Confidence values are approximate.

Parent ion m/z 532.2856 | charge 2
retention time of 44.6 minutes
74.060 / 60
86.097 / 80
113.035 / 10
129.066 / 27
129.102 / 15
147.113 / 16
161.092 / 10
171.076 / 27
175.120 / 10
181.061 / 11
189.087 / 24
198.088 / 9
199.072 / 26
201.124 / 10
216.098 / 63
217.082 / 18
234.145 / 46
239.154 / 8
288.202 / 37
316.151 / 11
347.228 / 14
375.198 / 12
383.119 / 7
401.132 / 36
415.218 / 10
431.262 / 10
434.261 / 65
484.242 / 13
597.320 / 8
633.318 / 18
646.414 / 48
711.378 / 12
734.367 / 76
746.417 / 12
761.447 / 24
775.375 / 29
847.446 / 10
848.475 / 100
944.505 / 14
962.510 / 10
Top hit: TNSDIVSISK
Chance of being right: 0.99
Modified residues: none
Formula: C44H78N12O18
Calculated monoisotopic mass: 1062.5557 Da
Mass error: +0.9 ppm
Explained intensity: 63%
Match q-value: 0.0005
Source protein: Centrosomal protein of 290 kDa (CEP290, O15078)
Position in protein: 1048-1057
Precursor neutral mass: 1062.557 Da
Order not shown by the fragments: I5-V6
Peak annotations:
74.060 / 60 [a1]
86.097 / 80 [imm L/I]
113.035 / 10 [?]
129.066 / 27 [?]
129.102 / 15 [y1-18]
147.113 / 16 [y1]
161.092 / 10 [?]
171.076 / 27 [?]
175.120 / 10 [?]
181.061 / 11 [?]
189.087 / 24 [?]
198.088 / 9 [b2-18]
199.072 / 26 [b2-17]
201.124 / 10 [SI internal]
216.098 / 63 [b2]
217.082 / 18 [?]
234.145 / 46 [y2]
239.154 / 8 [?]
288.202 / 37 [?]
316.151 / 11 [SDI internal]
347.228 / 14 [y3]
375.198 / 12 [?]
383.119 / 7 [?]
401.132 / 36 [b4-17]
415.218 / 10 [SDIV internal]
431.262 / 10 [?]
434.261 / 65 [y4]
484.242 / 13 [?]
597.320 / 8 [?]
633.318 / 18 [?]
646.414 / 48 [y6]
711.378 / 12 [?]
734.367 / 76 [?]
746.417 / 12 [?]
761.447 / 24 [y7]
775.375 / 29 [?]
847.446 / 10 [?]
848.475 / 100 [y8]
944.505 / 14 [y9-18]
962.510 / 10 [y9]

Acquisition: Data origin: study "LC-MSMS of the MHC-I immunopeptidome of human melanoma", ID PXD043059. The sample was prepared from Homo sapiens. Conditions of this sample: extract: MHC class I immunoprecipitated peptides. The samples were not digested with a protease. Spectra were acquired on orbitrap.